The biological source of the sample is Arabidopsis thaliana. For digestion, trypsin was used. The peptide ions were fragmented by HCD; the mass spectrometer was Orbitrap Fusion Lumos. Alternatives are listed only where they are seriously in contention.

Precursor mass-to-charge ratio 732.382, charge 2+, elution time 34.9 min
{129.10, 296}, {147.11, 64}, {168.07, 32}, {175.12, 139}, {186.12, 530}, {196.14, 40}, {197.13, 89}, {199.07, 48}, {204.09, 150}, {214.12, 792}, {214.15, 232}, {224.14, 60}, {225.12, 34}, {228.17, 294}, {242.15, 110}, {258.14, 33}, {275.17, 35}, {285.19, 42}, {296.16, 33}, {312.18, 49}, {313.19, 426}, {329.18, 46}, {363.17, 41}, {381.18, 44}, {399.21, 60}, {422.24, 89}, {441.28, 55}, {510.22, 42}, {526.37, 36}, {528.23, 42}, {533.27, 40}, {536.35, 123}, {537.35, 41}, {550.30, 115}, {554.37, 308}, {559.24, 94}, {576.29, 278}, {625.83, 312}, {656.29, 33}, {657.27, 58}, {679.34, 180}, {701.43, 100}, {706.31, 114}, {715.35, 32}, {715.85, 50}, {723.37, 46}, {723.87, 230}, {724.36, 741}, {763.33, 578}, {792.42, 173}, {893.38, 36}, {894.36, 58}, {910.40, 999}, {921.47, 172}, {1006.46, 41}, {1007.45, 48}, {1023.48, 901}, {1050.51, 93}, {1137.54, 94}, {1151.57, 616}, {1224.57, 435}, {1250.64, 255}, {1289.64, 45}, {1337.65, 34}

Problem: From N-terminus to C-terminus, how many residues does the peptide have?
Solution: 12 residues long.

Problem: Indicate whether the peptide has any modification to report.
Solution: Yes, report carbamidomethylation on C9.

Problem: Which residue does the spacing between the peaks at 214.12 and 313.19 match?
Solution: Delta = 99.07; match: valine (V) (residue mass 99.07).

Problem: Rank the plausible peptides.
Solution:
1) NVVKLFGFC[Carbamidomethyl]SHR - 99%

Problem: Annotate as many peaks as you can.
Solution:
mz,ion
175.12,y1
186.12,a2
214.12,b2
228.17,internal VK
285.19,a3
296.16,b3-NH3
312.18,y2
313.19,b3
399.21,y3
441.28,b4
526.37,a5
536.35,b5-H2O
554.37,b5
559.24,y4
576.29,y9++
625.83,y10++
701.43,b6
706.31,y5
723.37,precursor-H2O++
723.87,precursor-NH3++
763.33,y6
893.38,y7-NH3
910.40,y7
1006.46,y8-NH3
1023.48,y8
1151.57,y9
1250.64,y10
1289.64,b11

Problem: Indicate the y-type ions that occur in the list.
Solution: y1, y2, y3, y4, y5, y6, y7, y8, y9 and y10.

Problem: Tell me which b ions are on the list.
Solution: b2, b3, b4, b5, b6 and b11.

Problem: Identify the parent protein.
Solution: Probable leucine-rich repeat receptor-like protein kinase At1g35710 (At1g35710, Q9LP24), residues 911 to 922 (shared; other genes: 8).